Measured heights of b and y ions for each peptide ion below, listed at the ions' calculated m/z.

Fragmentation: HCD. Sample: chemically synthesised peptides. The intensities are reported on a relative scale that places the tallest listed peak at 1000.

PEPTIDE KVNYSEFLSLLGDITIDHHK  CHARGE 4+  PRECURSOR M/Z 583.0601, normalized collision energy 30
147.113 (279) [y1];
284.172 (248) [y2];
421.231 (200) [y3];
421.235 (200) [y11 3+];
432.240 (171) [y7 2+];
489.754 (108) [y8 2+];
518.265 (681) [y9 2+];
536.258 (115) [y4];
574.807 (965) [y10 2+];
592.309 (113) [b5];
631.349 (273) [y11 2+];
649.342 (138) [y5];
674.865 (1000) [y12 2+];
721.352 (761) [b6];
731.407 (278) [y13 2+];
750.389 (499) [y6];
863.473 (231) [y7];
868.420 (764) [b7];
1035.522 (277) [y9];
1051.531 (123) [y18 2+];
1068.536 (165) [b9];
1148.606 (183) [y10]

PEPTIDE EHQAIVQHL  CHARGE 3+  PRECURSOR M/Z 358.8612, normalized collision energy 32
132.102 (325) [y1];
267.109 (581) [b2];
269.161 (1000) [y2];
395.167 (680) [b3];
397.219 (75) [y3];
466.204 (342) [b4];
496.288 (205) [y4]

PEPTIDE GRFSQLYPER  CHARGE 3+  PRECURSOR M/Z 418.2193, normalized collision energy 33
175.119 (438) [y1];
201.111 (59) [y3 2+];
214.130 (38) [b2];
282.642 (11) [y4 2+];
288.648 (16) [b5 2+];
304.162 (73) [y2];
361.198 (12) [b3];
401.214 (1000) [y3];
403.214 (9) [y6 2+];
448.230 (78) [b4];
564.278 (289) [y4];
576.289 (451) [b5];
677.362 (92) [y5];
689.373 (271) [b6]

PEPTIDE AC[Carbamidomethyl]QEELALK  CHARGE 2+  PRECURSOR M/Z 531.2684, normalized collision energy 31
147.113 (436) [y1];
232.075 (650) [b2];
260.197 (174) [y2];
331.234 (228) [y3];
360.134 (63) [b3];
415.735 (47) [y7 2+];
444.318 (128) [y4];
495.750 (743) [y8 2+];
573.361 (188) [y5];
702.403 (441) [y6];
731.303 (63) [b6];
830.462 (1000) [y7];
990.492 (47) [y8]

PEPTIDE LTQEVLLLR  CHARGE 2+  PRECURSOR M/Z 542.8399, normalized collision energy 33
175.119 (196) [y1];
215.139 (262) [b2];
257.689 (11) [y4 2+];
288.203 (240) [y2];
307.223 (29) [y5 2+];
343.198 (36) [b3];
401.287 (399) [y3];
435.774 (57) [y7 2+];
472.240 (97) [b4];
486.298 (80) [y8 2+];
514.371 (628) [y4];
571.309 (31) [b5];
613.440 (632) [y5];
684.393 (14) [b6];
742.482 (1000) [y6];
797.477 (6) [b7];
870.541 (975) [y7];
971.588 (271) [y8]

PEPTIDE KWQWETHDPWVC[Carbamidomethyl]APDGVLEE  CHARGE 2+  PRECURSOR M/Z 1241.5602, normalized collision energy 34
148.060 (29) [y1];
277.103 (94) [y2];
315.182 (75) [b2];
390.187 (122) [y3];
443.240 (141) [b3];
546.277 (40) [y5];
629.319 (97) [b4];
697.817 (222) [b10 2+];
747.352 (198) [b11 2+];
758.357 (1000) [y7];
758.362 (1000) [b5];
827.367 (227) [b12 2+];
829.394 (186) [y8];
859.410 (80) [b6];
862.883 (351) [y15 2+];
862.886 (351) [b13 2+];
911.412 (19) [b14 2+];
968.925 (82) [b15 2+];
989.424 (75) [y9];
996.469 (210) [b7];
997.436 (204) [b16 2+];
1046.970 (204) [b17 2+];
1088.493 (30) [y10];
1103.512 (82) [b18 2+];
1111.496 (774) [b8];
1168.034 (47) [b19 2+];
1371.625 (54) [y12];
1394.628 (104) [b10];
1493.696 (81) [b11]

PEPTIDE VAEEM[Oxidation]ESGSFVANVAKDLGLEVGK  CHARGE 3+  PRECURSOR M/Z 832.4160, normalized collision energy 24
147.113 (71) [y1];
171.113 (578) [b2];
204.134 (175) [y2];
300.155 (319) [b3];
303.203 (146) [y3];
429.198 (323) [b4];
432.245 (88) [y4];
515.301 (57) [y10 2+];
545.329 (48) [y5];
564.835 (41) [y11 2+];
576.233 (148) [b5];
602.351 (89) [y6];
621.856 (89) [y12 2+];
657.375 (196) [y13 2+];
705.276 (138) [b6];
706.909 (158) [y14 2+];
715.435 (84) [y7];
780.443 (129) [y15 2+];
792.308 (74) [b7];
823.959 (241) [y16 2+];
830.462 (156) [y8];
852.470 (759) [y17 2+];
890.907 (55) [b17 2+];
895.986 (1000) [y18 2+];
958.557 (64) [y9];
960.507 (854) [y19 2+];
1029.594 (143) [y10];
1034.025 (635) [y20 2+];
1097.023 (53) [b21 2+];
1098.546 (565) [y21 2+];
1163.068 (315) [y22 2+];
1198.586 (115) [y23 2+]

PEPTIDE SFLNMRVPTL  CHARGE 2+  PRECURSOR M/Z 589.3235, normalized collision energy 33
132.102 (84) [y1];
233.150 (71) [y2];
235.108 (485) [b2];
330.202 (238) [y3];
348.192 (52) [b3];
585.372 (169) [y5];
716.412 (293) [y6];
749.376 (224) [b6];
830.455 (1000) [y7];
848.445 (198) [b7];
943.539 (868) [y8];
1046.545 (57) [b9]

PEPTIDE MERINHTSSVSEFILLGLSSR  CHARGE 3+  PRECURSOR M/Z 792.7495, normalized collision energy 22
175.119 (141) [y1];
349.183 (113) [y3];
519.289 (945) [y5];
528.748 (172) [b9 2+];
578.282 (149) [b10 2+];
621.798 (172) [b11 2+];
632.373 (413) [y6];
686.320 (470) [b12 2+];
745.457 (476) [y7];
759.854 (776) [b13 2+];
816.396 (794) [b14 2+];
858.541 (212) [y8];
872.938 (758) [b15 2+];
929.480 (1000) [b16 2+];
957.991 (386) [b17 2+];
1005.609 (144) [y9];
1014.533 (140) [b18 2+];
1058.049 (156) [b19 2+];
1221.684 (211) [y11]

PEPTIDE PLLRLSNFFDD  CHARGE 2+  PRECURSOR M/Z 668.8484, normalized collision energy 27
134.045 (70) [y1];
211.144 (178) [b2];
249.072 (506) [y2];
324.228 (34) [b3];
340.726 (11) [b6 2+];
396.140 (265) [y3];
397.748 (184) [b7 2+];
471.282 (537) [b8 2+];
480.329 (91) [b4];
543.209 (68) [y4];
544.816 (143) [b9 2+];
593.413 (94) [b5];
602.330 (1000) [b10 2+];
657.251 (17) [y5];
680.445 (140) [b6];
744.284 (10) [y6];
794.488 (378) [b7];
857.368 (9) [y7];
941.557 (850) [b8];
1013.469 (46) [y8];
1088.625 (355) [b9];
1126.553 (161) [y9];
1203.652 (24) [b10];
1239.637 (48) [y10]

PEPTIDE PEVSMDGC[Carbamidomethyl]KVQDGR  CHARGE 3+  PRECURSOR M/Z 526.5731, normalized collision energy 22
175.119 (9) [y1];
227.103 (457) [b2];
232.140 (389) [y2];
287.651 (24) [y5 2+];
326.171 (154) [b3];
347.167 (28) [y3];
351.698 (38) [y6 2+];
413.203 (33) [b4];
431.714 (12) [y7 2+];
460.224 (402) [y8 2+];
475.226 (78) [y4];
502.712 (10) [b9 2+];
517.738 (96) [y9 2+];
544.244 (19) [b5];
552.247 (63) [b10 2+];
574.294 (104) [y5];
583.258 (88) [y10 2+];
616.276 (11) [b11 2+];
626.774 (485) [y11 2+];
659.271 (148) [b6];
673.789 (408) [b12 2+];
676.308 (1000) [y12 2+];
740.830 (346) [y13 2+];
876.323 (20) [b8];
919.441 (7) [y8];
1004.418 (14) [b9]

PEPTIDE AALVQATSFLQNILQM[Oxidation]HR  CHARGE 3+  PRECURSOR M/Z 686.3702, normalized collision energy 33
143.081 (191) [b2];
175.119 (310) [y1];
256.166 (1000) [b3];
312.178 (187) [y2];
355.234 (172) [b4];
459.213 (146) [y3];
584.816 (127) [y9 2+];
587.272 (429) [y4];
658.351 (130) [y10 2+];
700.356 (392) [y5];
701.867 (167) [y11 2+];
752.390 (345) [y12 2+];
787.909 (687) [y13 2+];
813.440 (179) [y6];
851.938 (464) [y14 2+];
901.473 (186) [y15 2+];
927.483 (258) [y7];
1055.542 (238) [y8];
1168.625 (149) [y9]